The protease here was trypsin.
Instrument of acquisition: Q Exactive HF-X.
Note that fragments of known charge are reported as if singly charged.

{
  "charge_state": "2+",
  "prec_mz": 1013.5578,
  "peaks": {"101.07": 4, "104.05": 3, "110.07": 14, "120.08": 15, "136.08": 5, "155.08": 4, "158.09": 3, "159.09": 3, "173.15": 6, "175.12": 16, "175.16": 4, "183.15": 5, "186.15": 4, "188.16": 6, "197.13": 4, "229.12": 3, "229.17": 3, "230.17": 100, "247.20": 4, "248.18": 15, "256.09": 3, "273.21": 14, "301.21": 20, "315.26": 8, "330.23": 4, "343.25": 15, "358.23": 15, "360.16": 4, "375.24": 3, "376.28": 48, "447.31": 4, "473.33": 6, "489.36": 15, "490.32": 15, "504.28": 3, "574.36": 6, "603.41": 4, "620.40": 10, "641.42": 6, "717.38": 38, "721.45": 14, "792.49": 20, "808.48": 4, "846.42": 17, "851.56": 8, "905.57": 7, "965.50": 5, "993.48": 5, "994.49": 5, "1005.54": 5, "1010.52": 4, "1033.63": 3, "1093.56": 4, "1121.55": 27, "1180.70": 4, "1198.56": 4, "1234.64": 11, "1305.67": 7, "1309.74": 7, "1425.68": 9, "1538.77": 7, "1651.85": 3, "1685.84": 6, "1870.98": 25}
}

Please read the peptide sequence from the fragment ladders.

Precursor at m/z 1013.5578 and 2+, hence neutral mass 2025.101 Da.

The y series goes from the C-terminus, and its starting value is water plus a proton (19.018):
y1 376.28: +357.26 = K(+229.16)
y2 489.36: +113.08 = L/I
y3 620.40: +131.04 = M
y4 721.45: +101.05 = T
y5 792.49: +71.04 = A
y6 905.57: +113.08 = L/I
y7 1033.63: +128.06 = Q
y8 1180.70: +147.07 = F
y9 1309.74: +129.04 = E
The gap from the last y ion to the whole peptide (MH+) is 716.37, which corresponds to residues not identified by this step

The b series goes from the N-terminus, and its starting value is a proton (1.007):
b1 301.21: +300.20 = A with the terminal +229.16
b2 358.23: +57.02 = G
b 717.38: +359.15 = residues not identified by this step
b 846.42: +129.04 = E
b 993.48: +147.06 = F
b 1121.55: +128.07 = Q
b 1234.64: +113.09 = L/I
b 1305.67: +71.03 = A

Reading, N- to C-terminus: [+229.1629]-AG[359.15 Da]EFQLATMLK[+229.1629] (unresolved stretches are given as masses). I and L are not distinguished.

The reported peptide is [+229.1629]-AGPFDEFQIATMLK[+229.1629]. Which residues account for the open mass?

359.15 = PFD (calculated 359.148)
Total: 2025.101 Da calculated, 2025.101 Da from the precursor.

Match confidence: 99%
Ions assigned: Q immonium 101.07, M immonium 104.05, F immonium 120.08, int(GP) 155.08, intact tag 230.17, a_1 273.21, b_1 301.21, a_2 330.23, b_2 358.23, int(PFD) 360.16, y_1 376.28, y_2 489.36, y_3 620.40, b_5 717.38, y_4 721.45, y_5 792.49, b_6 846.42, y_6 905.57, a_7 965.50, b_7 993.48, b_7 13C 994.49, y_7 1033.63, a_8 1093.56, b_8 1121.55, y_8 1180.70, b_9 1234.64, b_10 1305.67, y_9 1309.74